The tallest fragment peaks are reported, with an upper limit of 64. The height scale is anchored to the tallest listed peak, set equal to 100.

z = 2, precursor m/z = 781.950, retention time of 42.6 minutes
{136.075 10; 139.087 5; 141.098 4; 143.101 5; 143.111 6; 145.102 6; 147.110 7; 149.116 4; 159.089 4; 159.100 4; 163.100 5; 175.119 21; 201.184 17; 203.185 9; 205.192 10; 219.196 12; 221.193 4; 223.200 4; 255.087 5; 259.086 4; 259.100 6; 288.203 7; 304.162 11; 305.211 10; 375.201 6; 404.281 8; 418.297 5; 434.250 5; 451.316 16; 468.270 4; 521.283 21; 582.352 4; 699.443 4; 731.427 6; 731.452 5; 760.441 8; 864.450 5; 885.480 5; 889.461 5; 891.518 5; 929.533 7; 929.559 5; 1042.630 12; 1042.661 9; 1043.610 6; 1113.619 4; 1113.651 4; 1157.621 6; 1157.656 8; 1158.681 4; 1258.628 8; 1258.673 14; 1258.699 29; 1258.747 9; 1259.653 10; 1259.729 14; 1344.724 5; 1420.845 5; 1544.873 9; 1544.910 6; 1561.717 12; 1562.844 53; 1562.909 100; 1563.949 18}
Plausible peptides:
  (itraq8)-TDITEAALGVLR [high]
Modified residues: an iTRAQ 8-plex tag on the N-terminus | Chemical formula: C61[13C]7H119N18[15N]O22 | Calculated mass: 1561.8982 Da | Backbone bonds with an ion: 6 of 11 | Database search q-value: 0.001 | From protein: NADPH:adrenodoxin oxidoreductase, mitochondrial (FDXR, A0ABI8AL56) | Position in protein: 228-239 | Protein's organism: Felis catus | Precursor neutral mass: 1561.885 Da | Stretches of unproven order: T4-E5, A6-V10
Annotation: 1562.909 -> precursor, 521.283 -> b2, 175.119 -> y1, 1042.630 -> y10, 305.211 -> intact tag, 1157.656 -> y11, 288.203 -> y2, 929.533 -> y9, 864.450 -> b5, 699.443 -> y7

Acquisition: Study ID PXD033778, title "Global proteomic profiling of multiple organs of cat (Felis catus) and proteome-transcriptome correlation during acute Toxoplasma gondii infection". The sample was prepared from Felis catus. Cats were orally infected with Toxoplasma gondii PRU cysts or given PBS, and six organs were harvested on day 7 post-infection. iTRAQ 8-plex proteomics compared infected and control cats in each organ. Sample conditions: time: 7 days post-infection. The digest was prepared with trypsin. Instrument: TripleTOF 5600.